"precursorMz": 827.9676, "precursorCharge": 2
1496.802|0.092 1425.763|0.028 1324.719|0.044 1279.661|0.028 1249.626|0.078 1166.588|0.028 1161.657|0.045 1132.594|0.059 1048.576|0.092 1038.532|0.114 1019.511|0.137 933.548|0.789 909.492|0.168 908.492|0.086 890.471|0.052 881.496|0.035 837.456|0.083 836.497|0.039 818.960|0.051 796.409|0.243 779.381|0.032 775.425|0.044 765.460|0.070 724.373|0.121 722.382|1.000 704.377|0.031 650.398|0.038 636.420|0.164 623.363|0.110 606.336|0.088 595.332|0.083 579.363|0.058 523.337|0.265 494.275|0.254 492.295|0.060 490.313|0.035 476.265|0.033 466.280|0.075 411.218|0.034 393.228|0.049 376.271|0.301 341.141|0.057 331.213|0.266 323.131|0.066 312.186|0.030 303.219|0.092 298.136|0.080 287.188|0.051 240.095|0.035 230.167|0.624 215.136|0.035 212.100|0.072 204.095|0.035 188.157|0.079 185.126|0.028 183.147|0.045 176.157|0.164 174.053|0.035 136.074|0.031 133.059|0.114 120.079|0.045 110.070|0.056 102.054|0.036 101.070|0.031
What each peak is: imm E 102.054; imm F 120.079; imm Y 136.074; tag ion 230.167; internal PAE 298.136; a1 303.219; b1 331.213; y1 376.271; internal PAEI 411.218; a2 466.280; b2-H2O 476.265; b2 494.275; y2 523.337; a3 579.363; y3 636.420; b4-H2O 704.377; b4 722.382; y4 765.460; parent-H2O²⁺ 818.960; y5 836.497; b6 890.471; y6 933.548; b7 1019.511; y7 1048.576; b8 1132.594; y8 1161.657; b9 1279.661; y9 1324.719
Candidate: [TMT6plex]-TYLDPAEIFK[TMT6plex]
How sure: very likely
Modified residues: a TMT 6/10/11-plex tag on the N-terminus and a TMT 6/10/11-plex tag on K10; Theoretical neutral mass: 1653.9384 Da; Precursor mass error: -10.7 ppm; Explained intensity: 65%; Bonds covered: 9 of 9; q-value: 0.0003; From protein: AAA+ ATPase domain-containing protein (NEMVEDRAFT_v1g159788, A7RKK0); Observed mass: 1653.921 Da

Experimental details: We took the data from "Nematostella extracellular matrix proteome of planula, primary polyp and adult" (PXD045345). Sample species: Nematostella vectensis. The sample: material: decellularized mesoglea (extracellular matrix). Digestion was done with trypsin. What were the spectra measured on? Q Exactive.